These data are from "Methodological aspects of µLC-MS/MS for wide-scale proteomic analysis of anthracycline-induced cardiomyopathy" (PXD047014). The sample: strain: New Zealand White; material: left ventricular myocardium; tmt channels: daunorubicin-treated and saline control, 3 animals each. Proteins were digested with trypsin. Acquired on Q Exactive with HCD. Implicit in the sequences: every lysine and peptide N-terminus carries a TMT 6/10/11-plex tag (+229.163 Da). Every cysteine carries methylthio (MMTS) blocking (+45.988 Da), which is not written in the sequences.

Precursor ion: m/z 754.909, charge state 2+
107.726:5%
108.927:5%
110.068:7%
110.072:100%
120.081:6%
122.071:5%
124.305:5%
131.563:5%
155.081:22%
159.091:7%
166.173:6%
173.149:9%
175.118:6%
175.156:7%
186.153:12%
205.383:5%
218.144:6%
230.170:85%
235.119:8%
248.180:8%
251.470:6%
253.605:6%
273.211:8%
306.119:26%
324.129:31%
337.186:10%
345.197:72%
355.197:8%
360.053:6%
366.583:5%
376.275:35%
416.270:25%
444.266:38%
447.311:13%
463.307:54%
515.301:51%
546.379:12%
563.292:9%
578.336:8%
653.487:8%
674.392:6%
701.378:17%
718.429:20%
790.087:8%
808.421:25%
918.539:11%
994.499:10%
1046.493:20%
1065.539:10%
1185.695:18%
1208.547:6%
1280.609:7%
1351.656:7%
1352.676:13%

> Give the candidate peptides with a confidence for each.
DVAWTEDSK, probability 0.90

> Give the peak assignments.
cleaved tag	230.170
b1	345.197
y2	463.307
b3	515.301
b2	444.266
y1	376.275
y5	808.421
a2	416.270
b7	1046.493
b4	701.378
y7	1065.539
y6	994.499
y3	578.336
imm. W	159.091

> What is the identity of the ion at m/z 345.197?
The peak at m/z 345.197 is assigned to b1, which represents the first residue (D), charge 1+.

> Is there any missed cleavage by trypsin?
The peptide contains none.

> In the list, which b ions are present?
b1, b2, b3, b4 and b7.

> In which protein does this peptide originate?
WD repeat-containing protein 1 (WDR1, G1SHS7), residues 91 to 99.